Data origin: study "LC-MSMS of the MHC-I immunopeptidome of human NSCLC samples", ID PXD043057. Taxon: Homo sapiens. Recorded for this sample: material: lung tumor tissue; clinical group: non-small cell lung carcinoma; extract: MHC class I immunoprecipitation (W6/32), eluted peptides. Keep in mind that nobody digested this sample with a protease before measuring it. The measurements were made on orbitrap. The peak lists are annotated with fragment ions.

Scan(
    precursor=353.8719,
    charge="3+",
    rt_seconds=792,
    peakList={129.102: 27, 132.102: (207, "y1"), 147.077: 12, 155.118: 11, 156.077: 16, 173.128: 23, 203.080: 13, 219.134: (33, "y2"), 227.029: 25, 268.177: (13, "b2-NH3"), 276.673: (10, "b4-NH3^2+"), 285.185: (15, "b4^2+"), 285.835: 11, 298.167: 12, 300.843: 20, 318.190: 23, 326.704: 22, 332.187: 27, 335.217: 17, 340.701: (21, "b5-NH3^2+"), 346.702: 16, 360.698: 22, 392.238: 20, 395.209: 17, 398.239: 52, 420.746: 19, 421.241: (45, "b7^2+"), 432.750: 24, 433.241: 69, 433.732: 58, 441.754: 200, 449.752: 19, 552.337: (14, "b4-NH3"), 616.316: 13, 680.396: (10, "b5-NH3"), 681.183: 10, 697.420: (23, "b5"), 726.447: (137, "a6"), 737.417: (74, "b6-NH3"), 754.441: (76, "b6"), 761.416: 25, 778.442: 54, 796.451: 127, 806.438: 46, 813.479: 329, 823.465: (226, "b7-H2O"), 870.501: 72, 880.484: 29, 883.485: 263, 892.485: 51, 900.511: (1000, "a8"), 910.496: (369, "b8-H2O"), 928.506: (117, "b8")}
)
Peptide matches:
#1 KRRQQGSSL (prob. 0.99)
PTMs: none
Chemical formula: C42H78N18O14
Monoisotopic mass: 1058.5945 Da
Mass error: -0.6 ppm
Intensity explained: 57%
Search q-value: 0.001
Source protein: ARF GTPase-activating protein GIT2 (GIT2, Q14161)
Position in protein: 354-362
Species: Homo sapiens
Measured neutral mass: 1058.594 Da